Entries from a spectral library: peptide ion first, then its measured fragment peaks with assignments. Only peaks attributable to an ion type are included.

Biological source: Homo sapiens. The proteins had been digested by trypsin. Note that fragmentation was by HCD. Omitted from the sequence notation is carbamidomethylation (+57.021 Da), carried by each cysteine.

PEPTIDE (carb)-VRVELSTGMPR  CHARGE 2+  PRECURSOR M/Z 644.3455
143.081 14 b1
158.092 10 y1-NH3
175.119 31 y1
201.123 12 internal-LS
229.119 7 internal-VE
255.145 78 y2-NH3
272.171 23 y2
282.156 13 b2-NH3
299.182 19 b2
381.225 9 b3-NH3
434.237 6 b8-H2O 2+
460.232 11 y4
527.292 16 b4
561.278 9 y5
564.795 13 y10-NH3 2+
573.307 6 y10 2+
635.340 15 prec-H2O 2+
635.832 100 prec-NH3 2+
648.312 33 y6
761.397 38 y7
857.485 12 a8
872.428 6 y8-H2O
885.477 25 b8
890.439 41 y8
988.524 32 a9
989.511 60 y9
1016.517 29 b9
1128.578 17 y10-NH3
Posterior probability: 0.99

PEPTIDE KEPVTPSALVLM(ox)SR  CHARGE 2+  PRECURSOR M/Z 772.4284
102.055 3 immonium E
129.112 3 immonium R
169.134 18 internal-PV-CO
175.119 13 y1
197.130 18 internal-PV
199.108 3 internal-TP
201.124 3 internal-VT
240.134 49 b2-H2O
258.145 15 b2
280.165 5 internal-PVT-H2O
298.176 40 internal-PVT
454.268 12 b4
495.279 14 y9 2+
522.272 5 y4
537.308 7 b5-H2O
545.800 19 y10 2+
555.317 25 b5
621.341 3 y5
634.853 12 y12-H2O 2+
643.861 79 y12 2+
708.392 4 y13 2+
734.424 3 y6
740.435 42 prec-CH4SO 2+
925.554 27 y9-CH4SO
989.545 100 y9
1026.603 9 y10-CH4SO
1090.592 39 y10
1189.658 9 y11
1222.725 21 y12-CH4SO
1286.717 50 y12
Posterior probability: 0.99